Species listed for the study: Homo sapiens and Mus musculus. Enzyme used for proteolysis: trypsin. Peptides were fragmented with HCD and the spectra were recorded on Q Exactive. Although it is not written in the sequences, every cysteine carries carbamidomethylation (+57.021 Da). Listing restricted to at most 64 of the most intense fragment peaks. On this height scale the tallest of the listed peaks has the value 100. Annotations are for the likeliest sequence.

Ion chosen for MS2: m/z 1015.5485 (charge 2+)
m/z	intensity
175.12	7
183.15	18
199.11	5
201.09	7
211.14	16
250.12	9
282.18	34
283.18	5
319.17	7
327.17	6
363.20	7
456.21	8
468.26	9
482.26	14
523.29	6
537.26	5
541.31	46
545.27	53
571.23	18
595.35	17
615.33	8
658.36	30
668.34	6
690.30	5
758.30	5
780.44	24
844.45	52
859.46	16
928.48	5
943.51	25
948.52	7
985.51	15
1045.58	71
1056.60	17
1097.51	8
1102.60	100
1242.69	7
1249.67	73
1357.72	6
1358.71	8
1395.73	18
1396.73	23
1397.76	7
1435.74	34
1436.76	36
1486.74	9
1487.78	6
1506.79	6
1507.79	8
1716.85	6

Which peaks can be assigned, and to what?
y1 = 175.12, y5 = 541.31, y8 = 780.44, y10 = 948.52, y11 = 1045.58, y11²⁺ = 523.29, y12 = 1102.60, y13 = 1249.67, y14 = 1435.74, y15 = 1506.79, b2 = 201.09, b6 = 595.35, b8 = 928.48, b9 = 985.51, internal LP-CO = 183.15, internal PT = 199.11, internal LP = 211.14, internal PLA = 282.18, internal PPAP = 363.20, internal PLAW = 468.26, internal PLAWF = 615.33, y15+i = 1507.79

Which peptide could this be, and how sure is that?
AELPLAWFGPPAPAAPPTAR
Assignment confidence: 99%

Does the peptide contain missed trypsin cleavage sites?
Zero missed sites.